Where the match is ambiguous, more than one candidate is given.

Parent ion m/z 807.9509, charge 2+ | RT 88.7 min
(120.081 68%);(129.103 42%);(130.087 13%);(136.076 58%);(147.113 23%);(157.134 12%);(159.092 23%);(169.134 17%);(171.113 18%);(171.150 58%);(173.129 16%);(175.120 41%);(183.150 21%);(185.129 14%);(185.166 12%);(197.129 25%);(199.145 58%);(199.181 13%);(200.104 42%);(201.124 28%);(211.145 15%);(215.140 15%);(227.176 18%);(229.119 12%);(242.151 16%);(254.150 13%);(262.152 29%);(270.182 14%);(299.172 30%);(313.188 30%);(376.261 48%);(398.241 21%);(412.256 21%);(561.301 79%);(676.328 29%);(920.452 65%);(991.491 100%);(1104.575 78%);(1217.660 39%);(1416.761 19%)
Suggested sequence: no peptide assigned
Measured neutral mass: 1613.887 Da

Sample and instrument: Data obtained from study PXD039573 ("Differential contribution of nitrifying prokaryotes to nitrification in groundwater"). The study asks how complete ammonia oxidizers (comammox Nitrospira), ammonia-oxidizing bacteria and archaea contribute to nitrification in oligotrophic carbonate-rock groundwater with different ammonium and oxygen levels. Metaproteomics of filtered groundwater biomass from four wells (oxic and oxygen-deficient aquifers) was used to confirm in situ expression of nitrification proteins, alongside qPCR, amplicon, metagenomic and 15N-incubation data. Recorded for this sample: material: groundwater filter biomass (0.2 µm); setting: karstic carbonate rock aquifer groundwater; extract: phenol-chloroform protein extract, in-gel tryptic digest. Proteolytic enzyme: trypsin. These are HCD spectra acquired on Q Exactive HF.